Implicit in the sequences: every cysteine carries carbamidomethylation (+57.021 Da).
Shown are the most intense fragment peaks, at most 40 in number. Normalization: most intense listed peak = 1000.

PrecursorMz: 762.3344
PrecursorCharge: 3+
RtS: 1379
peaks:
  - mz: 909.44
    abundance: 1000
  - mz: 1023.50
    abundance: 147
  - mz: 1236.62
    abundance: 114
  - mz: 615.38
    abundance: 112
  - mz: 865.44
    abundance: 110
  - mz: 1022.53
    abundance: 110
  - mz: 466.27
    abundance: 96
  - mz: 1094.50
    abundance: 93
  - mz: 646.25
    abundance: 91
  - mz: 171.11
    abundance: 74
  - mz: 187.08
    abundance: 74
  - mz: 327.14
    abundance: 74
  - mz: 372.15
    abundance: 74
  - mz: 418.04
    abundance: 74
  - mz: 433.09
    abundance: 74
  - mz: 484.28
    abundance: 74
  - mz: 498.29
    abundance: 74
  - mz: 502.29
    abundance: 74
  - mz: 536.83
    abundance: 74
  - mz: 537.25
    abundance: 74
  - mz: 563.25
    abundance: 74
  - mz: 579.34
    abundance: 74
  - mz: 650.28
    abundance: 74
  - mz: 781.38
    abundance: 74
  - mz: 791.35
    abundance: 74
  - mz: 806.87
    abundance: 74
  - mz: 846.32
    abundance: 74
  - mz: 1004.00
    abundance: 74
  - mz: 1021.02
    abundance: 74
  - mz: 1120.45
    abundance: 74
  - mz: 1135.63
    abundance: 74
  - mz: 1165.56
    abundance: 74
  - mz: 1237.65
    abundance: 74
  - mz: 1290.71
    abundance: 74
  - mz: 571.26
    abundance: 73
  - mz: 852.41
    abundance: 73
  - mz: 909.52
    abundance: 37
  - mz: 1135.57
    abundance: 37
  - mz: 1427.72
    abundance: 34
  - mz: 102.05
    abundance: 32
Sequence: DAANGAYEAAGEAAGNAYDQVEK
Assignment confidence: weak
Observed mass: 2283.981 Da
Fragment annotation:
* 781.38 = y6
* 852.41 = y7
* 1094.50 = y10
* 1165.56 = y11
* 372.15 = b4
* 1120.45 = b12
* 646.25 = b7-NH3
* 846.32 = b9-NH3

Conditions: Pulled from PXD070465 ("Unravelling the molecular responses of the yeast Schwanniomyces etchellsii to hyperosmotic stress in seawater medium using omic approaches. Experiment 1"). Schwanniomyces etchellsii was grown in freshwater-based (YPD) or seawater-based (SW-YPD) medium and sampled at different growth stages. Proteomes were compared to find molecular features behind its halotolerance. Cleaved with trypsin. Note that the instrument was TripleTOF 6600+.